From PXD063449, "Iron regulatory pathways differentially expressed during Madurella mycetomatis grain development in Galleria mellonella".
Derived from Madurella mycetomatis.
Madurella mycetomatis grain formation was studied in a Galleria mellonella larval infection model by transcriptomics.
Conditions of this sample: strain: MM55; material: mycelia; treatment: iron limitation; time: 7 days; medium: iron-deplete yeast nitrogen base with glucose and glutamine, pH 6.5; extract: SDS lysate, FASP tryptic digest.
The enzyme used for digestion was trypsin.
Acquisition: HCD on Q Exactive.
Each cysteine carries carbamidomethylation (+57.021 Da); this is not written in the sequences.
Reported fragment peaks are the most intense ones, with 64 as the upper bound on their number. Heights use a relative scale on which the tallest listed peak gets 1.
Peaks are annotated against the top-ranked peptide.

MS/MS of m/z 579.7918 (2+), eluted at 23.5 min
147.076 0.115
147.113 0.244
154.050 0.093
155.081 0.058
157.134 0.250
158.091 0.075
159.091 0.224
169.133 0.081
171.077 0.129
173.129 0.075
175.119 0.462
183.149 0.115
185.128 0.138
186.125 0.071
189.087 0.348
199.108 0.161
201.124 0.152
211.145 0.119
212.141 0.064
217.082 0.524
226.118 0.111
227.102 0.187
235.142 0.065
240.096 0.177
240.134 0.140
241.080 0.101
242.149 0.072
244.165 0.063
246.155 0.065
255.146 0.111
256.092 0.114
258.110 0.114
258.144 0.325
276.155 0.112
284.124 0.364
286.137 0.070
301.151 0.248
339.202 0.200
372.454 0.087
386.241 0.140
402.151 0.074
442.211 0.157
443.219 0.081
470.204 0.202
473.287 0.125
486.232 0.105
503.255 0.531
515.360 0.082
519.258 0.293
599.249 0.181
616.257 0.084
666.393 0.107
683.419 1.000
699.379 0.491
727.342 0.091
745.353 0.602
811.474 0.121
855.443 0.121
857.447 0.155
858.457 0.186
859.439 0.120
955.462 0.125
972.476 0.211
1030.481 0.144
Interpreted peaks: 745.35: y6; 284.12: b3-17; 258.14: y2-18; 519.26: y4; 301.15: b3; 147.11: y1; 159.09: immonium W; 470.20: int(PEGW); 599.25: int(PEGWE); 1030.48: y9; 955.46: y8-18; 276.16: y2; 727.34: y6-18; 186.13: b2
Assignment: KGDLPEGWEK, probability 0.99
Modifications: none
Explained intensity: 27%
Backbone bonds with an ion: 7 of 9
Termini: one end was not made by the enzyme